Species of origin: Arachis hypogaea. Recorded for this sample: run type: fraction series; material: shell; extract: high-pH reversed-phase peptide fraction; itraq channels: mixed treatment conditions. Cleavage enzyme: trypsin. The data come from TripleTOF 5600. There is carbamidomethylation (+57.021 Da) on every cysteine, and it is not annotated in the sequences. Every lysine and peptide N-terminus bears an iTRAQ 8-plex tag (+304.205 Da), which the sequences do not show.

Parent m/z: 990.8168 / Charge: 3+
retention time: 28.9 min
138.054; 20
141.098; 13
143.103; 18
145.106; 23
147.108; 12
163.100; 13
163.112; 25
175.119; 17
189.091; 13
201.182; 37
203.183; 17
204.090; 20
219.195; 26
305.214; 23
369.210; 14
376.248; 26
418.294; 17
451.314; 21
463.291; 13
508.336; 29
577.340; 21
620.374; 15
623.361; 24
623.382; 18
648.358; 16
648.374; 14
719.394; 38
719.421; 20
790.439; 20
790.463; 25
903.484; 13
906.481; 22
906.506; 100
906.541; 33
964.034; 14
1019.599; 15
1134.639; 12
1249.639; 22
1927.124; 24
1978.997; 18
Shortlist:
1) ASNAAAGTGSQGEDAEDDLPSVTFISR: fairly high, 90%
Modified residues: only the fixed ones
Monoisotopic mass: 2969.4157 Da
Precursor error: +4.3 ppm
Explained intensity: 36%
Source protein: U5 small nuclear ribonucleoprotein TSSC4 (Ahy_A06g029465, A0A445CT89)
Protein positions: 328-354
Neutral mass: 2969.429 Da
Ion assignments:
138.054; 20 "n/a"
141.098; 13 "n/a"
143.103; 18 "n/a"
145.106; 23 "n/a"
147.108; 12 "n/a"
163.100; 13 "n/a"
163.112; 25 "n/a"
175.119; 17 "y1"
189.091; 13 "n/a"
201.182; 37 "n/a"
203.183; 17 "n/a"
204.090; 20 "n/a"
219.195; 26 "n/a"
305.214; 23 "tag ion"
369.210; 14 "n/a"
376.248; 26 "b1"
418.294; 17 "n/a"
451.314; 21 "n/a"
463.291; 13 "b2"
508.336; 29 "n/a"
577.340; 21 "n/a"
620.374; 15 "n/a"
623.361; 24 "y5"
623.382; 18 "n/a"
648.358; 16 "b4"
648.374; 14 "n/a"
719.394; 38 "b5"
719.421; 20 "n/a"
790.439; 20 "b6"
790.463; 25 "n/a"
903.484; 13 "n/a"
906.481; 22 "n/a"
906.506; 100 "y8"
906.541; 33 "n/a"
964.034; 14 "n/a"
1019.599; 15 "y9"
1134.639; 12 "n/a"
1249.639; 22 "y11"
1927.124; 24 "n/a"
1978.997; 18 "n/a"